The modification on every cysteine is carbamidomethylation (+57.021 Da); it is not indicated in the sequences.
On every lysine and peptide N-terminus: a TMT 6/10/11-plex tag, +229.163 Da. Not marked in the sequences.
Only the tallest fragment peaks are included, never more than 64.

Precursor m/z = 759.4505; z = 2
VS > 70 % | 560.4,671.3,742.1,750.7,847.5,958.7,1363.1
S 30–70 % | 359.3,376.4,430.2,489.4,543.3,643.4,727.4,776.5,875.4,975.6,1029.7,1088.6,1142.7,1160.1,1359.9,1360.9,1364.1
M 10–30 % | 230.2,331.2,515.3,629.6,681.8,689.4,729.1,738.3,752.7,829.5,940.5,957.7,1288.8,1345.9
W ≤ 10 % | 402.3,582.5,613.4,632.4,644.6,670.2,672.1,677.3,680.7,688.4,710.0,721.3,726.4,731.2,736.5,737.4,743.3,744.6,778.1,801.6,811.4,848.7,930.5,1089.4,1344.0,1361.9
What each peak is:
a1	331.2
b1	359.3
y1	376.4
a2	402.3
b2	430.2
y2	489.4
a3	515.3
b3	543.3
y3	560.4
a4	643.4
b4	671.3
b4 isotope	672.1
y4	689.4
precursor-H2O²⁺	750.7
y5	776.5
a6	801.6
b6-H2O	811.4
b6	829.5
y6	847.5
y6 isotope	848.7
a7	930.5
b7-H2O	940.5
b7	958.7
y7	975.6
b8	1029.7
y8	1088.6
y8 isotope	1089.4
b9	1142.7
Top hit: EALQASEALK
Confidence: very strong, 99%
Chemical formula: C61[13C]8H118N14[15N]2O21; Calculated mass: 1516.8867 Da; Error: -0.1 ppm; Stretches of unproven order: none

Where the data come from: The sample comes from Paratrimastix pyriformis. Sample details: material: cells; tmt channels: differential centrifugation subcellular fractions (LOPIT). Enzymatic digestion was performed using trypsin. Acquisition details: instrument Orbitrap Fusion, fragmentation CID. The fragment scans are low resolution (about ±0.5 m/z).